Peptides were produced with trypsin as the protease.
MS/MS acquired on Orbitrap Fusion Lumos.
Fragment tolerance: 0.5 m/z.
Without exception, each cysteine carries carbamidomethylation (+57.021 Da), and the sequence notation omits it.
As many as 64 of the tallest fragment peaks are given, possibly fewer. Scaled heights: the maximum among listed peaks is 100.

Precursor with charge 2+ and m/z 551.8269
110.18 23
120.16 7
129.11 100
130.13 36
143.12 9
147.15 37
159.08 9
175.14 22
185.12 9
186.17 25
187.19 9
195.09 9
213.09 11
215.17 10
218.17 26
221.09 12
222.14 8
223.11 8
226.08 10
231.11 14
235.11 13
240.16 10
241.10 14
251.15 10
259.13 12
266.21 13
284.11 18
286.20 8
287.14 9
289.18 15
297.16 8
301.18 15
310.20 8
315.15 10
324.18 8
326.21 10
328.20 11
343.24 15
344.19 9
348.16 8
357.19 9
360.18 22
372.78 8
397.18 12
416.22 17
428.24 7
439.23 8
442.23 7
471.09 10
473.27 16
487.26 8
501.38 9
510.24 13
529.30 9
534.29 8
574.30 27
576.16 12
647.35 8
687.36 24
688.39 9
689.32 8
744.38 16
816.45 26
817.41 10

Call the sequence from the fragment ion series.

Neutral mass 1101.639 Da (precursor m/z 551.8269, 2+).

For the y series, read from the C-terminus and start from water plus a proton (19.018):
y1 147.15: +128.13 = K/Q
y2 218.17: +71.02 = A
y3 289.18: +71.01 = A
y4 360.18: +71.00 = A
y5 473.27: +113.09 = L/I
y6 574.30: +101.03 = T
y7 687.36: +113.06 = L/I
y8 816.45: +129.09 = E
Last y -> MH+ (whole peptide): 286.20 = an unresolved gap

Beginning at a proton (1.007), read the b ions from the N-terminus:
b2 159.08: +158.07 = a gap consistent with A + S, or G + T
b3 287.14: +128.06 = K/Q
b4 416.22: +129.08 = E
b5 529.30: +113.08 = L/I

Together the steps give [158.07 Da](K/Q)ELTLAAA(K/Q), with each open stretch written as its mass. Any L could be I.

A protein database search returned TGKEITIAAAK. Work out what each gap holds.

158.07 = TG (calculated 158.069)
The peptide's calculated mass is 1101.639 Da.

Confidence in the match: 99%
Fragment matches:
129.11  y1-H2O
147.15  y1
159.08  b2
218.17  y2
259.13  a3
287.14  b3
289.18  y3
360.18  y4
416.22  b4
473.27  y5
501.38  y10(2+)
529.30  b5
574.30  y6
687.36  y7
688.39  y7 iso1
816.45  y8
817.41  y8 iso1